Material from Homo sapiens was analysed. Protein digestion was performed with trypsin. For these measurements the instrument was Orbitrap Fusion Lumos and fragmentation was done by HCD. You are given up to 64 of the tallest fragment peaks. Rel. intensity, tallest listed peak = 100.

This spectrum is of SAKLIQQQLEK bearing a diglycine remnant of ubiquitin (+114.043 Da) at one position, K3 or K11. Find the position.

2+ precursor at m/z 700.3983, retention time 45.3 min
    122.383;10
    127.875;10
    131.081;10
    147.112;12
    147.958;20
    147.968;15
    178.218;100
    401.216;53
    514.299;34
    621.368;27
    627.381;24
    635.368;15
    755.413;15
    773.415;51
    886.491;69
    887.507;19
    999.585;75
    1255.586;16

Position of the modification: K3. Written out: SAK[GG]LIQQQLEK. The site that agrees with b3 at 401.216, y7 at 886.491 and y8 at 999.585 is K3 and not K11.

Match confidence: 99%
Matched peaks:
| m/z | ion |
|---|---|
| 147.112 | y1 |
| 773.415 | y6 |
| 886.491 | y7 |
| 999.585 | y8 |
| 621.368 | y9^2 |
| 401.216 | b3 |
| 514.299 | b4 |
| 627.381 | b5 |
| 755.413 | y6-18 |
| 131.081 | a2 |